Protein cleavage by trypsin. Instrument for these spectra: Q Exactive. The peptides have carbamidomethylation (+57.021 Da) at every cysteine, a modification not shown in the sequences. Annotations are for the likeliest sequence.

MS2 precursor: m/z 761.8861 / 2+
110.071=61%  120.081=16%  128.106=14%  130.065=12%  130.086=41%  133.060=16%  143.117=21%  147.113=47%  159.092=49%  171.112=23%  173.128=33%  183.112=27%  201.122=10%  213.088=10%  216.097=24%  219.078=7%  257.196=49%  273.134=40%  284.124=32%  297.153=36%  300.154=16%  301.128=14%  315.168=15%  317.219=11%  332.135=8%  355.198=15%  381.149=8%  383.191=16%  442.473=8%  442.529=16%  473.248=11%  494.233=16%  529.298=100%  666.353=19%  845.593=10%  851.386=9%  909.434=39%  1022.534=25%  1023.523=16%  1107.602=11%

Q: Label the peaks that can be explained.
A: 147.113 -> y1 +K, 317.219 -> y3 +AV, 529.298 -> y5 +PD, 666.353 -> y6 +H, 909.434 -> y8 +NE, 1022.534 -> y9 +L, 201.122 -> b2 +VT, 315.168 -> b3 +N, 130.086 -> y1-NH3, 183.112 -> b2-H2O, 297.153 -> b3-H2O, 173.128 -> a2, 143.117 -> int. AV-CO, 171.112 -> int. AV, 213.088 -> int. PD, 216.097 -> int. TN, 273.134 -> int. NW-CO, 284.124 -> int. PDA, 301.128 -> int. NW, 381.149 -> int. NEH, 383.191 -> int. PDAV, 494.233 -> int. LNEH, 110.071 -> immonium H, 159.092 -> immonium W

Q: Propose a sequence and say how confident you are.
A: VTNWLNEHPDAVK (confidence 0.99)

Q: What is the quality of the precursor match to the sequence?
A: Using the theoretical m/z of 761.8861, one obtains an error of 0.0 ppm.

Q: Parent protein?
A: Uncharacterized protein (HMPREF9195_01992, A0AA87NQ03, Treponema medium), residues 41 to 53.

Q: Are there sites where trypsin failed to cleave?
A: Count: 0.